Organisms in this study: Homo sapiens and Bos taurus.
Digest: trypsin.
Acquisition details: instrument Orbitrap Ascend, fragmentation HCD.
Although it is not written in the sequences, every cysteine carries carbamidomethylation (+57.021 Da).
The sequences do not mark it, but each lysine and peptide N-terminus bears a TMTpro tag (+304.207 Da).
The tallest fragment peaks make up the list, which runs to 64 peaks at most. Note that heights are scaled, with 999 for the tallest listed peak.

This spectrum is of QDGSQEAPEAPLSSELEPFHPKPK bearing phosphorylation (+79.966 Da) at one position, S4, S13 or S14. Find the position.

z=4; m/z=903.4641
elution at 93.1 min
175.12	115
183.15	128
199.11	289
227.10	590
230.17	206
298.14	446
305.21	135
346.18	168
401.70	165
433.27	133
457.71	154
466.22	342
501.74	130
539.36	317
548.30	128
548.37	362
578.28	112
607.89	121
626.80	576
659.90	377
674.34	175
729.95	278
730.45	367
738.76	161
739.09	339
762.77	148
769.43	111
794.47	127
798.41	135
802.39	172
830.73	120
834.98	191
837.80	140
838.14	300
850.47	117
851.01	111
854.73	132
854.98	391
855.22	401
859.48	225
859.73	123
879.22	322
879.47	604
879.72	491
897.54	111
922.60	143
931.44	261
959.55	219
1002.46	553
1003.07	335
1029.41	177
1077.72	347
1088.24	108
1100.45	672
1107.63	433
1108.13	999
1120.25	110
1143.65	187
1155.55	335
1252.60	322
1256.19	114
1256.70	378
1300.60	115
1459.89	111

Localization to S4 is in line with b6 at 1029.41, b7 at 1100.45 and y14^2+ at 1107.63; localization to S13 is not. Judged by b6 at 1029.41, b7 at 1100.45 and y14^2+ at 1107.63, the fit is to S4 and not to S14. QDGS(ph)QEAPEAPLSSELEPFHPKPK, modified at S4.

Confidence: high, 99%
What each peak is:
| m/z | ion |
|---|---|
| 548.37 | y2 |
| 1077.72 | y4 |
| 539.36 | y4^2+ |
| 607.89 | y5^2+ |
| 729.95 | y7^2+ |
| 794.47 | y8^2+ |
| 851.01 | y9^2+ |
| 1107.63 | y14^2+ |
| 738.76 | y14^3+ |
| 1256.19 | y17^2+ |
| 837.80 | y17^3+ |
| 433.27 | b1 |
| 548.30 | b2 |
| 1029.41 | b6 |
| 1100.45 | b7 |
| 674.34 | b4-H3PO4 |
| 802.39 | b5-H3PO4 |
| 931.44 | b6-H3PO4 |
| 1002.46 | b7-H3PO4 |
| 298.14 | int. EAP |
| 305.21 | whole tag |
| 730.45 | y7^2+ isotope |
| 739.09 | y14^3+ isotope |
| 838.14 | y17^3+ isotope |
| 1108.13 | y14^2+ isotope |